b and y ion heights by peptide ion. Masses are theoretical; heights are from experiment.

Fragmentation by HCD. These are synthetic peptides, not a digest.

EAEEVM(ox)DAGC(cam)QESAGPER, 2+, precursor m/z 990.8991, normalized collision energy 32
175.119 13 y1
201.087 14 b2
304.162 1 y2
330.130 21 b3
401.214 19 y3
458.236 50 y4
459.172 23 b4
529.273 22 y5
558.241 9 b5
581.251 1 y11++
616.305 43 y6
705.276 4 b6
712.282 5 y13++
745.348 20 y7
761.817 3 y14++
820.303 3 b7
873.406 21 y8
891.340 3 b8
948.362 1 b9
1033.437 21 y9
1090.458 100 y10
1161.495 55 y11
1236.451 2 b11
1276.522 60 y12
1423.558 38 y13
1522.626 11 y14
1651.669 3 y15
1780.711 1 y16

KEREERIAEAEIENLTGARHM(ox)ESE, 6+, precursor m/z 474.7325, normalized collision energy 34
148.060 31 y1
235.092 7 y2
381.204 5 b9+++
404.883 10 b10+++
414.720 2 b6++
438.187 1 y7++
447.897 14 b11+++
466.698 15 y8++
471.262 1 b7++
485.591 1 b12+++
506.780 2 b8++
511.170 1 y4
517.222 27 y9++
543.289 2 b4
571.302 26 b9++
573.764 6 y10++
606.820 39 b10++
630.786 6 y11++
671.341 100 b11++
727.884 14 b12++
778.403 3 b20+++
792.405 13 b13++
849.426 2 b14++
932.389 1 y8
1033.437 2 y9

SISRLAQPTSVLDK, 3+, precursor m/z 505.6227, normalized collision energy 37
147.113 73 y1
201.123 34 b2
262.140 83 y2
375.224 74 y3
380.216 33 y7++
444.257 31 b4
474.292 9 y4
557.341 37 b5
561.324 48 y5
628.378 100 b6
657.872 34 y12++
662.372 44 y6
756.436 92 b7
759.425 82 y7

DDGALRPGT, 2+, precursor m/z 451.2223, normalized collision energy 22
120.066 2 y1
231.061 41 b2
272.166 1 y5++
274.140 31 y3
288.083 40 b3
307.685 1 y6++
314.656 1 b6++
336.195 5 y7++
359.120 26 b4
363.182 1 b7++
391.693 1 b8++
393.709 2 y8++
430.241 39 y4
472.204 3 b5
543.325 100 y5
614.362 16 y6
628.305 26 b6
671.383 77 y7
782.379 2 b8
786.410 1 y8

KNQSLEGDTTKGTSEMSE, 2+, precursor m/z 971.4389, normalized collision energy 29
235.092 56 y2
371.204 29 b3
571.320 45 b5
700.362 81 b6
788.876 41 b15++
854.396 71 b16++
868.372 60 y8
872.411 83 b8
897.912 100 b17++
1070.467 69 y10
1202.601 56 b11
1242.515 66 y12

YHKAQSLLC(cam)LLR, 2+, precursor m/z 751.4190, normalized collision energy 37
175.119 34 y1
288.203 3 y2
301.130 100 b2
429.224 7 b3
500.262 6 b4
561.318 10 y4
601.358 7 y10++
669.887 9 y11++
674.402 9 y5
787.486 8 y6
874.518 29 y7
941.520 2 b8
1002.576 33 y8
1073.614 91 y9
1201.708 62 y10

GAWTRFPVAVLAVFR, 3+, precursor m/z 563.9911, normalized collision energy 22
175.119 6 y1
303.192 22 y5++
315.145 7 b3
322.187 13 y2
352.726 12 y6++
408.711 18 b7++
421.256 32 y3
458.245 35 b8++
492.293 100 y4
493.764 59 b9++
543.298 78 b10++
599.840 38 b11++
605.377 77 y5
637.890 6 y11++
688.414 22 y12++
704.445 31 y6
719.362 15 b6
775.482 43 y7
781.454 19 y13++
915.484 19 b8
986.521 32 b9
1085.589 18 b10

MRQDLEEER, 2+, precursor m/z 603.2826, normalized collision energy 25
175.119 67 y1
288.149 11 b2
304.162 88 y2
433.204 16 y3
531.234 37 b4
675.331 54 y5
773.361 25 b6
902.404 100 b7
918.416 23 y7
1031.446 45 b8